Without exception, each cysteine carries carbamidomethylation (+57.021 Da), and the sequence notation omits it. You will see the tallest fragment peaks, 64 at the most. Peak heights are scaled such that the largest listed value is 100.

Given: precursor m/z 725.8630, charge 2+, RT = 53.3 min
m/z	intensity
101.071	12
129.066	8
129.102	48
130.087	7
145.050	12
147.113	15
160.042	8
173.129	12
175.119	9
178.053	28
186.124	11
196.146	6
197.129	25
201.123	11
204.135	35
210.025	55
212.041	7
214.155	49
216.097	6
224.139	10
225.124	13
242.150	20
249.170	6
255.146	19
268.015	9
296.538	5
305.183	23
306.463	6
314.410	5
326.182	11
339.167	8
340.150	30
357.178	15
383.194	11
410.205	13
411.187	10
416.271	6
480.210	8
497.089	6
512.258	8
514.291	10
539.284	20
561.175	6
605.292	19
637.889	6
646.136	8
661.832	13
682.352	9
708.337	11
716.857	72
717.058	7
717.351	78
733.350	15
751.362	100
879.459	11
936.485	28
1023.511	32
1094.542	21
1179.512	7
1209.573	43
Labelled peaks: a1 (101.071), y1-H2O (129.102), y1-NH3 (130.087), y1 (147.113), y2-H2O (186.124), y2 (204.135), a2 (214.155), int(ASG) (216.097), b2-H2O (224.139), b2-NH3 (225.124), b2 (242.150), y3 (305.183), b3-H2O (339.167), b3-NH3 (340.150), b3 (357.178), b4-H2O (410.205), b4-NH3 (411.187), y10++ (512.258), y5 (539.284), y12++ (605.292), y13++ (661.832), b7-H2O (682.352), precursor-H2O++ (716.857), precursor-NH3++ (717.351), y7-H2O (733.350), y7 (751.362), y8 (879.459), y9 (936.485), y10 (1023.511), y11 (1094.542), y12 (1209.573)
Suggested sequence: QLDASGKPDSFTGK [very high, 99%]
Formula: C62H99N17O23 | Share of listed intensity explained: 71% | Cleavages seen: 11 of 13 | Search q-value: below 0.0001

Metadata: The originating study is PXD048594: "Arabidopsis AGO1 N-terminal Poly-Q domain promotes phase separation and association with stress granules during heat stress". The biological source of the sample is Arabidopsis thaliana. Proteins were subjected to digestion with trypsin. Acquired on Q Exactive Plus.